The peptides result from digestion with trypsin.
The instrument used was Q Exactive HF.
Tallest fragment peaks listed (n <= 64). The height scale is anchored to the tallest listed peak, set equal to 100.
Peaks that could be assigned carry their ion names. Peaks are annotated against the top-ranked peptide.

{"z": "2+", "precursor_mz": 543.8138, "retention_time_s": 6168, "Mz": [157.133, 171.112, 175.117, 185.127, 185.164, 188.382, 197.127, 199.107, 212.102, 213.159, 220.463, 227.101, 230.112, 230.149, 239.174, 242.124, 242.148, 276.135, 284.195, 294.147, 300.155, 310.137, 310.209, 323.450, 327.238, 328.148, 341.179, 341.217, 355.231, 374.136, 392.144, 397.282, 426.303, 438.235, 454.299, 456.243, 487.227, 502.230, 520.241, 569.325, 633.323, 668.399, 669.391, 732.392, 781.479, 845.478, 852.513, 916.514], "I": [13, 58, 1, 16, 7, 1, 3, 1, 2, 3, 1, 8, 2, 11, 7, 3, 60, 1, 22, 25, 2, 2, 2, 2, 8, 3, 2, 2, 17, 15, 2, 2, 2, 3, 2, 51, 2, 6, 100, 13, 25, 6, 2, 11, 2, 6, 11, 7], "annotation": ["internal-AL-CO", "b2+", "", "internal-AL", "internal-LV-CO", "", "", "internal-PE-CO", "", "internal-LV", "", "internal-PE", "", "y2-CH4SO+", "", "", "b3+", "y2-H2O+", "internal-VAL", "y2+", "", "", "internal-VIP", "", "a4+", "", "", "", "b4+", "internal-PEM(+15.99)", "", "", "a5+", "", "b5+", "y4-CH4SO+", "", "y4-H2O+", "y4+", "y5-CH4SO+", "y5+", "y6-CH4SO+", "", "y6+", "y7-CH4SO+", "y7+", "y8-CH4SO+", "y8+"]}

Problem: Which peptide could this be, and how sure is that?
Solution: AVALVIPEM(+15.99)K (prob. 0.99)

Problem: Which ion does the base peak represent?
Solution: That's y4+ at m/z 520.241, in other words the last 4 residues (PEMK), charge 1+.

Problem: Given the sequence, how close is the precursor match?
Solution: That is an error of -2.2 ppm, since the calculated m/z is 543.8150.

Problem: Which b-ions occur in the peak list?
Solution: b2, b3, b4 and b5.